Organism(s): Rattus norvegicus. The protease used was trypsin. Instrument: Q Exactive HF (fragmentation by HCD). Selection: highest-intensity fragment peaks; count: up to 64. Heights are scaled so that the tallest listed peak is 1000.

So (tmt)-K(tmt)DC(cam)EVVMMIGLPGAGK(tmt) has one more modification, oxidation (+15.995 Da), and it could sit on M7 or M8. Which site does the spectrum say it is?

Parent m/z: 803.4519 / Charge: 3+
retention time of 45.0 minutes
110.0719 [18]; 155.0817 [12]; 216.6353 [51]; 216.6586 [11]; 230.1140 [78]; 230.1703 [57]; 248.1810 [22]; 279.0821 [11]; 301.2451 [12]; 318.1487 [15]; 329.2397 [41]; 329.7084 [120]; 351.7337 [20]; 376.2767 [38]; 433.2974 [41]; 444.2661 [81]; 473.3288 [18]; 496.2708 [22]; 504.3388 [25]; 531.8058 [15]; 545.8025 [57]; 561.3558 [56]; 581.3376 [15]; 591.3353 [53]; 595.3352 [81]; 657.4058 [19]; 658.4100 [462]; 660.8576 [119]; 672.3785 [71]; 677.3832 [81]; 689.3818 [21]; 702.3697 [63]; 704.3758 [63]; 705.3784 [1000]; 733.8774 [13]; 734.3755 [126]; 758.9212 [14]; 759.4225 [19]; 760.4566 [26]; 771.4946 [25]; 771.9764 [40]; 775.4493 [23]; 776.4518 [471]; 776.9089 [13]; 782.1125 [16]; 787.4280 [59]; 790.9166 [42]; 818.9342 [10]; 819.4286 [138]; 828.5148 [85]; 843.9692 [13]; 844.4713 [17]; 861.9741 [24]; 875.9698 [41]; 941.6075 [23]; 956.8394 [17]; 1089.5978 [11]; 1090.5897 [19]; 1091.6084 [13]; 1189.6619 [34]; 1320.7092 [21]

For b7^2 at 660.8576 and b7 at 1320.7092, M8 gives a match and placement on M7 gives none. It is on M8, making the peptide (tmt)-K(tmt)DC(cam)EVVMM(ox)IGLPGAGK(tmt).

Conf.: 0.99
Explained peaks: 658.4100 [y5]; 819.4286 [b10^2]; 734.3755 [b8^2]; 329.7084 [y5^2]; 660.8576 [b7^2]; 828.5148 [y7]; 595.3352 [b6^2]; 230.1703 [intact tag]; 545.8025 [b5^2]; 561.3558 [y4]; 790.9166 [b9^2]; 433.2974 [y2]; 875.9698 [b11^2]; 376.2767 [y1]; 1189.6619 [b6]; 504.3388 [y3]; 771.4946 [y6]; 941.6075 [y8]; 496.2708 [b4^2]; 1320.7092 [b7]; 351.7337 [b2^2]; 1090.5897 [b5]; 844.4713 [b3-H2O]; 782.1125 [precursor-CH4SO^3]; 318.1487 [internal M(ox)IG]